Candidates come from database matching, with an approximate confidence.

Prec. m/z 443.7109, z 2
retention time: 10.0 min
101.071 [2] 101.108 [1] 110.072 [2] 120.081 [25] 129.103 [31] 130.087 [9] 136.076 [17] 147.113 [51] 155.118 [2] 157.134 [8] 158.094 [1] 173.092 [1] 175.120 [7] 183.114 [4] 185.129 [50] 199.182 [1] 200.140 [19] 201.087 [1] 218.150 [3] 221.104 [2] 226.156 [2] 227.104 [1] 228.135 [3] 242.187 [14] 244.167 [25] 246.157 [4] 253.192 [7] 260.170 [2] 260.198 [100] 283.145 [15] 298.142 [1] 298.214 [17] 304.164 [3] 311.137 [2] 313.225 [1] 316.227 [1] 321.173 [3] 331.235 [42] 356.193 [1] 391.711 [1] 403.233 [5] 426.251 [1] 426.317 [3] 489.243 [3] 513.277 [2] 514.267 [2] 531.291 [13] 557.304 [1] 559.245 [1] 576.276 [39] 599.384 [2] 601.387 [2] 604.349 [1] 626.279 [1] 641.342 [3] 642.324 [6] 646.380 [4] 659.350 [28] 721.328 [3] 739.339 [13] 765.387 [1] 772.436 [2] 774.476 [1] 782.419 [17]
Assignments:
120.08 F immonium
136.08 Y immonium
158.09 y1-NH3
175.12 y1
246.16 y2
283.15 a2
311.14 b2
489.24 y4
559.25 y5-NH3
576.28 y5
721.33 y6-H2O
739.34 y6
Peptide: FYSNEAR, very strong, 99%
Formula: C39H55N11O13
Cleavages seen: 5 of 6
Measured neutral mass: 885.407 Da

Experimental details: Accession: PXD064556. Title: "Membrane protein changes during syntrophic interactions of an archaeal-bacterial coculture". The study's record names Nitratidesulfovibrio vulgaris str. Hildenborough and Methanococcus maripaludis S2. The proteins were cleaved with trypsin. Instrument: Orbitrap Exploris 480, HCD.